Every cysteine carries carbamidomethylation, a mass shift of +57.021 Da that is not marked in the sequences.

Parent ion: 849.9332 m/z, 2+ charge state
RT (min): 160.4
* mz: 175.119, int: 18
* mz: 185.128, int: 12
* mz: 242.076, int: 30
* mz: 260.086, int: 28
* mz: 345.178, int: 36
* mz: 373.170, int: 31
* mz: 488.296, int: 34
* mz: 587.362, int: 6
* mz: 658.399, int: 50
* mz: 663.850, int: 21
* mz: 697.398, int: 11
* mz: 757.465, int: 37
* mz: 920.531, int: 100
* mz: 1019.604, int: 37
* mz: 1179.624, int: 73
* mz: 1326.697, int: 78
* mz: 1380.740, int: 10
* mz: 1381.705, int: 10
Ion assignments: 175.119: y_1; 488.296: y_4; 587.362: y_5; 658.399: y_6; 757.465: y_7; 920.531: y_8; 1019.604: y_9; 1179.624: y_10; 1326.697: y_11; 663.850: y_11^2+; 260.086: b_3; 373.170: b_4; 242.076: b_3-H2O; 345.178: a_4
Matches:
#1 DSGIFCVYVAVGQKR - very high, 99%
Formula: C75H119N21O22S; Calculated monoisotopic mass: 1697.8559 Da; Precursor mass error: -2.4 ppm; Intensity explained: 93%; Bond coverage: 10 of 14; Species: Pseudomonas putida; Residues whose order the peaks leave open: D1-G3, G12-K14

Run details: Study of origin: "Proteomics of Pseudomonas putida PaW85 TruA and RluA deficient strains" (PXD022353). Organism: Pseudomonas putida KT2440. Digestion was done with trypsin. The mass spectrometer used for acquisition was LTQ Orbitrap XL.